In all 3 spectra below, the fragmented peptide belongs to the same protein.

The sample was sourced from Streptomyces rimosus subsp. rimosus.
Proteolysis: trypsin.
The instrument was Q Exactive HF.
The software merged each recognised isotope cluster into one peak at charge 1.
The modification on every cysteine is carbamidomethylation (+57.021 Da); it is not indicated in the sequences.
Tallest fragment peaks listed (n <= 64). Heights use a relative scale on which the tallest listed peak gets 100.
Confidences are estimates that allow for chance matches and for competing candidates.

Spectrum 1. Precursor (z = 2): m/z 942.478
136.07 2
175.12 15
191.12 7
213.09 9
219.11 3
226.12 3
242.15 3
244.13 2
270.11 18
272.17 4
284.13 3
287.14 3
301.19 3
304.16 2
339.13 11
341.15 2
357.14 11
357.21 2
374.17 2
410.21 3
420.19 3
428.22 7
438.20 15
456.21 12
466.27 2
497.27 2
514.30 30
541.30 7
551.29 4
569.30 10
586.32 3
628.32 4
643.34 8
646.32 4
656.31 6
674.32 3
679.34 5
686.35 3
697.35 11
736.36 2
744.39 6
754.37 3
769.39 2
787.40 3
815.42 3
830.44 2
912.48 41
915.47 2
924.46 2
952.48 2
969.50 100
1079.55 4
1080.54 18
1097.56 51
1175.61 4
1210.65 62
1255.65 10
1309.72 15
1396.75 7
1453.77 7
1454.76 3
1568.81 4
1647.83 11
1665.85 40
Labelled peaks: 175.12 (y1 +R) | 304.16 (y2 +E) | 514.30 (y4 +PL) | 643.34 (y5 +E) | 744.39 (y6 +T) | 815.42 (y7 +A) | 912.48 (y8 +P) | 969.50 (y9 +G) | 1097.56 (y10 +Q) | 1210.65 (y11 +L) | 1309.72 (y12 +V) | 1396.75 (y13 +S) | 1453.77 (y14 +G) | 1665.85 (y16 +PD) | 219.11 (b2 +FA) | 674.32 (b7) | 787.40 (b8 +L) | 915.47 (b9 +Q) | 287.14 (y2-NH3) | 497.27 (y4-NH3) | 952.48 (y9-NH3) | 1079.55 (y10-H2O) | 1080.54 (y10-NH3) | 1647.83 (y16-H2O) | 656.31 (b7-H2O) | 769.39 (b8-H2O) | 191.12 (a2) | 646.32 (a7) | 213.09 (int PD) | 226.12 (int GPA) | 242.15 (int LQ) | 244.13 (int GSV) | 270.11 (int PDG) | 284.13 (int APD) | 341.15 (int APDG) | 357.14 (int PDGS) | 357.21 (int GSVL) | 456.21 (int PDGSV) | 569.30 (int PDGSVL)
Top candidate: FAPDGSVLQGPATEPLER, probability 0.99

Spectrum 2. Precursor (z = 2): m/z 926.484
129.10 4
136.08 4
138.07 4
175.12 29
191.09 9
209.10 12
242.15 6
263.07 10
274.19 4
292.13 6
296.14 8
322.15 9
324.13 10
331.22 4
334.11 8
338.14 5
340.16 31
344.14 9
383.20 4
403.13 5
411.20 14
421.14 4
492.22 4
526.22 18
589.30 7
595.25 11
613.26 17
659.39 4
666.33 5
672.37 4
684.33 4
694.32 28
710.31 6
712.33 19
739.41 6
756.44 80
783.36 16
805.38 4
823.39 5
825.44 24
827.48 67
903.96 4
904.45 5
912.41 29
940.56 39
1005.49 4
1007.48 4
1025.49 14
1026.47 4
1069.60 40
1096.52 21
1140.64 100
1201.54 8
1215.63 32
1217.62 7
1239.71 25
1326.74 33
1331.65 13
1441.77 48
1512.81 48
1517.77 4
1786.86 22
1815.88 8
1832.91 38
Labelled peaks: 175.12 (y1 +R) | 274.19 (y2 +V) | 659.39 (y7) | 756.44 (y8 +P) | 827.48 (y9 +A) | 940.56 (y10 +I) | 1069.60 (y11 +E) | 1140.64 (y12 +A) | 1239.71 (y13 +V) | 1326.74 (y14 +S) | 1441.77 (y15 +D) | 1512.81 (y16 +A) | 825.44 (y17^2 +H) | 340.16 (b3 +TTH) | 411.20 (b4 +A) | 526.22 (b5 +D) | 613.26 (b6 +S) | 712.33 (b7 +V) | 783.36 (b8 +A) | 912.41 (b9 +E) | 1025.49 (b10 +I) | 1096.52 (b11 +A) | 739.41 (y8-NH3) | 322.15 (b3-H2O) | 595.25 (b6-H2O) | 694.32 (b7-H2O) | 1007.48 (b10-H2O) | 684.33 (a7) | 209.10 (int HA) | 242.15 (int GAI) | 324.13 (int HAD)
Top candidate: TTHADSVAEIAPGSGAIVR, probability 0.99

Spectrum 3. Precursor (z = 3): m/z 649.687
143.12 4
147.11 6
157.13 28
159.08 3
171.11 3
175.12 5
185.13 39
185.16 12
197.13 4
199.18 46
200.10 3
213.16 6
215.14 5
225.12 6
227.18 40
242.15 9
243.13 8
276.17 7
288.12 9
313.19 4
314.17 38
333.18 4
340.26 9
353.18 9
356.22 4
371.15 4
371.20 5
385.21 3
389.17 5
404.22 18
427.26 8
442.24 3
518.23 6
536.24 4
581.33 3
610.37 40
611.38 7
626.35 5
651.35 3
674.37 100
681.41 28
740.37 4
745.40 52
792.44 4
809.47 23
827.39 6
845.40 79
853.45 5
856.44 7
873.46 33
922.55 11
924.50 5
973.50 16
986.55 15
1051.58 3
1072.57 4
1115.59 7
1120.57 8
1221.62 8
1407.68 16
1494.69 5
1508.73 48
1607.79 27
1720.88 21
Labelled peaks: 147.11 (y1 +K) | 333.18 (y3 +GE) | 404.22 (y4 +A) | 845.40 (y9) | 973.50 (y10 +K) | 1120.57 (y11 +F) | 1221.62 (y12 +T) | 1407.68 (y14 +GE) | 1508.73 (y15 +T) | 1607.79 (y16 +V) | 1720.88 (y17 +I) | 227.18 (b2 +LL) | 340.26 (b3 +I) | 827.39 (y9-H2O) | 199.18 (a2) | 288.12 (int TGE) | 389.17 (int TGET)
Top candidate: LLIVTGETFKPGTADAGEK, probability 0.99

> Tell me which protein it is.
Gamma-glutamylputrescine oxidoreductase (puuB1, A0ABY3YVJ4).

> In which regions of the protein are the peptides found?
LLIVTGETFKPGTADAGEK (295-313), TTHADSVAEIAPGSGAIVR (427-445), FAPDGSVLQGPATEPLER (493-510).

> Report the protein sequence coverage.
56 of 514 residues (11%).